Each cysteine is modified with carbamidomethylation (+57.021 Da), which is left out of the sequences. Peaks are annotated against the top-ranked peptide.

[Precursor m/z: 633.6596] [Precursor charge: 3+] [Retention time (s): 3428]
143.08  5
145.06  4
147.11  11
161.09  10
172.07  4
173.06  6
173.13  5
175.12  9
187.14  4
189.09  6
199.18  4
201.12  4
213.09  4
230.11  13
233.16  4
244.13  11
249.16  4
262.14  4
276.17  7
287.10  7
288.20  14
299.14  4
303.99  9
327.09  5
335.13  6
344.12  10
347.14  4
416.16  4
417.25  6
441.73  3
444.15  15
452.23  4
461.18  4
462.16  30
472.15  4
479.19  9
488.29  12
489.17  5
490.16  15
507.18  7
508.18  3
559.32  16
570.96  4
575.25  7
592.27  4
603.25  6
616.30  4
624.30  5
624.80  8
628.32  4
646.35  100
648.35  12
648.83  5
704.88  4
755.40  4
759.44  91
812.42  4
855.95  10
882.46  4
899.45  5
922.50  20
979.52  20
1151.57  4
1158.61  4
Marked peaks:
- 147.11: y1
- 262.14: y2
- 882.46: y7
- 441.73: y7 2+
- 1158.61: y9
- 648.35: y10 2+
- 704.88: y11 2+
- 755.40: y12 2+
- 812.42: y13 2+
- 855.95: y14 2+
- 570.96: y14 3+
- 899.45: y15 2+
- 189.09: b2
- 244.13: y2-H2O
- 161.09: a2
Best candidate: TSSNTLHYIHIEQLDK
Confidence: highly likely
Modifications: none
Molecular formula: C83H131N23O28
Calculated monoisotopic mass: 1897.9534 Da
Mass error: +1.9 ppm
Explained intensity: 15%
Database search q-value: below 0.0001
Source protein: E3 ubiquitin-protein ligase HUWE1 (HUWE1, A0AAA9SGA6)
Protein positions: 216-231
Species: Bos taurus
Likely interfering peptide: DGNGYISAAELR [z=2] - b2 173.06, y1 175.12, b3 287.10, y2 288.20, b4 344.12, b5 507.18, y5 559.32, y6 646.35, y7 759.44

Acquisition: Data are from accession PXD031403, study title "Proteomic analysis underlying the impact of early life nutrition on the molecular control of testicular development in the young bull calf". The sample analysed here came from Bos taurus. Sample conditions: material: testes parenchyma. The digest was prepared with trypsin. These are HCD spectra acquired on Q Exactive.